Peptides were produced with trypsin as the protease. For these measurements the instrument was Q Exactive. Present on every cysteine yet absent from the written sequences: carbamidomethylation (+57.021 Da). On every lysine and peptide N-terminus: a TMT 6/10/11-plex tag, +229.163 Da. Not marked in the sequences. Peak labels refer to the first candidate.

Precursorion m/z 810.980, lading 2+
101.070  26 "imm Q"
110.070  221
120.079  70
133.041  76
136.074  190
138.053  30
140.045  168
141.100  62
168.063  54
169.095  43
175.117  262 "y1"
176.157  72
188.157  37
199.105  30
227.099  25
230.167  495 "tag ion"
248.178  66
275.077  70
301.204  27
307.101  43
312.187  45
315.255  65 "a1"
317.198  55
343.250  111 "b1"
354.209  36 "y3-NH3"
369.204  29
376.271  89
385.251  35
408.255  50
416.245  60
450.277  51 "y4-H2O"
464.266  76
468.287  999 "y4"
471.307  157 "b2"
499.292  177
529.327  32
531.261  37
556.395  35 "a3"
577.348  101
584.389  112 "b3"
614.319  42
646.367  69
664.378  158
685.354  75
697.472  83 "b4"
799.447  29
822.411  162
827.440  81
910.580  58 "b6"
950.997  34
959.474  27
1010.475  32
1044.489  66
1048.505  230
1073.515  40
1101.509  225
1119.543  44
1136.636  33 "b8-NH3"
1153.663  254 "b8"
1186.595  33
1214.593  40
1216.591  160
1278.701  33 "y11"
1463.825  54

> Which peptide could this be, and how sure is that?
{"IQILNVQDPPVR": "99%"}

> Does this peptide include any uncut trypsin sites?
No site was missed.

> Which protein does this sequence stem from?
Electron transfer flavoprotein subunit beta (NEMVEDRAFT_v1g192806, A7SRQ1), residues 222 to 233 (shared; other genes: 1).

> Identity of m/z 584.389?
That peak, m/z 584.389, is b3: the first 3 residues (IQI), charge 1+.